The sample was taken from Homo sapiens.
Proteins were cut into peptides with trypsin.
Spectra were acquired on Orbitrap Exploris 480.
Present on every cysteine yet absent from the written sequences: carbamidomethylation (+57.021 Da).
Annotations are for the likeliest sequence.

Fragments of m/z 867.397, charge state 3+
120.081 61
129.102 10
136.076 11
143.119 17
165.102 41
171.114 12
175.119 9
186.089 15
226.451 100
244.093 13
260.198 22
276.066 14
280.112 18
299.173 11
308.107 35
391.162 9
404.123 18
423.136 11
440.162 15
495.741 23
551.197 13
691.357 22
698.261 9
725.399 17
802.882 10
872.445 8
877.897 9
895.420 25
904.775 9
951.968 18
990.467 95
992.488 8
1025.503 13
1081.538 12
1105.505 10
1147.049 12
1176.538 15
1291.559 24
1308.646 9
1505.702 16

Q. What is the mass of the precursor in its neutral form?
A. 2599.169 Da, where the mass equals 3 times (m/z − 1.00728).

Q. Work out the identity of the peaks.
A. 260.198: y2 +LK; 691.357: y5 +CRD; 990.467: y8 +PSD; 495.741: y8 2+; 1105.505: y9 +D; 1176.538: y10 +A; 1291.559: y11 +D; 1505.702: y13 +TL; 802.882: y14 2+ +V; 895.420: y16 2+ +GQ; 951.968: y17 2+ +L; 1025.503: y18 2+ +F; 1147.049: y20 2+ +DQ; 308.107: b2 +FC; 423.136: b3 +D; 551.197: b4 +Q; 698.261: b5 +F; 129.102: y1-H2O; 280.112: a2; 143.119: internal-LG-CO; 171.114: internal-LG; 186.089: internal-GQ; 244.093: internal-DQ; 276.066: internal-CD; 299.173: internal-LGQ; 391.162: internal-DQF; 404.123: internal-CDQ; 120.081: immonium F

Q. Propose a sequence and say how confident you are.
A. FCDQFLGQVTLDADPSDCRDLK, secure

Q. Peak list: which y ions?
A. y2, y5, y8, y9, y10, y11, y13, y14, y16, y17, y18 and y20.

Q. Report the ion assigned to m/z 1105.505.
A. The annotation at m/z 1105.505 is y9, which stands for the last 9 residues (DPSDCRDLK), charge 1+.

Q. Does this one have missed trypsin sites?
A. Uncut after R19; total 1.